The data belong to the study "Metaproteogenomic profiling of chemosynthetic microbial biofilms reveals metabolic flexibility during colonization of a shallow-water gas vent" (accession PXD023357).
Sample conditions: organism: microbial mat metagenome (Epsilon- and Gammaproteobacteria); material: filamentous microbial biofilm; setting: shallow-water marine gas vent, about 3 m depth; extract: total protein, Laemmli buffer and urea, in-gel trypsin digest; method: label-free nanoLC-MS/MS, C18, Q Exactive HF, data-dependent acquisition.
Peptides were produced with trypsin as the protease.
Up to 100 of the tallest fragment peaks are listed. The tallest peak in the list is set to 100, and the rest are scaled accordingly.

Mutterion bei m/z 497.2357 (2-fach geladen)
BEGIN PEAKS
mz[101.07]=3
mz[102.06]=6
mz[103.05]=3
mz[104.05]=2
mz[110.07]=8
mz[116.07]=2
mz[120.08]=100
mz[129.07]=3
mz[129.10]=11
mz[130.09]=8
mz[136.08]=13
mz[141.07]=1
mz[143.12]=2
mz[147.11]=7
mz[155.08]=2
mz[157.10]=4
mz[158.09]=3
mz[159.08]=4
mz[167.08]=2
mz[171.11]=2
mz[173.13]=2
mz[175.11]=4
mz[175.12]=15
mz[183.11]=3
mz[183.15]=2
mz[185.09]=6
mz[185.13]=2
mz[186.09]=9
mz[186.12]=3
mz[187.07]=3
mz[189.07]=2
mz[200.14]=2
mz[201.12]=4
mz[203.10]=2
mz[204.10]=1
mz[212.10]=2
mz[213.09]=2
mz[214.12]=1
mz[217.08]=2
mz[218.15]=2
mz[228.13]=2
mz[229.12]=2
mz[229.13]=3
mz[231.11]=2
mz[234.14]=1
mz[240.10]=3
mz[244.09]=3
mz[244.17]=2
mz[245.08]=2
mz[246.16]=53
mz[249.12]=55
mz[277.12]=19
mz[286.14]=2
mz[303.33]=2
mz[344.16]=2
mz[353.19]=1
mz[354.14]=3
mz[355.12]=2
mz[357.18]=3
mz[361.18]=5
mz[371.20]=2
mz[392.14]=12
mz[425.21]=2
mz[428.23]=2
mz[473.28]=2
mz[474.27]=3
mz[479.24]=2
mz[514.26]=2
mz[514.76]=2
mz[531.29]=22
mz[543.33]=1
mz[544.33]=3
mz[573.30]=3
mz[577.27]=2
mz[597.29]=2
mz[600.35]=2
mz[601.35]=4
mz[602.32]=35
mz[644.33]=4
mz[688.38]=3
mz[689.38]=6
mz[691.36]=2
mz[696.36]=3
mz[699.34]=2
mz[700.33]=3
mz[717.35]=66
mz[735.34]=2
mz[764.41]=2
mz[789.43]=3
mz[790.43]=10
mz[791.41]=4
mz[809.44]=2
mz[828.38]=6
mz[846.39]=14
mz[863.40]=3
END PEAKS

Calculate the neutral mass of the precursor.
Multiplying (m/z − 1.00728) by 2 gives a neutral mass of 992.457 Da.

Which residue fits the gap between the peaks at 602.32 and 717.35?
Taking the difference yields 115.03, in agreement with aspartate (D), residue mass 115.03.

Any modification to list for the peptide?
The answer is no.

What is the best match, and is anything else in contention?
  FEDAGLDAR (99%)

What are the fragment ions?
internal AG-CO	101.07
imm(E)	102.06
imm(F)	120.08
internal AG	129.07
internal GL-CO	143.12
y1-NH3	158.09
internal DA-CO	159.08
internal GL	171.11
y1	175.12
internal DA	187.07
internal LD-CO	201.12
internal ED-CO	217.08
internal LD	229.12
y2-NH3	229.13
internal DAG	244.09
internal ED	245.08
y2	246.16
a2	249.12
b2	277.12
internal GLD	286.14
y3-NH3	344.16
internal DAGL	357.18
y3	361.18
b3	392.14
y4	474.27
y5-NH3	514.26
y5	531.29
y6	602.32
y7-H2O	699.34
y7-NH3	700.33
y7	717.35
y8-H2O	828.38
y8	846.39

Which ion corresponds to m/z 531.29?
m/z: 531.29 | Ion: y5 | Description: the last 5 residues (GLDAR), charge 1+

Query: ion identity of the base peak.
Assignment for m/z 120.08: imm(F), i.e. the immonium ion of phenylalanine.

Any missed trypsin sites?
No, none.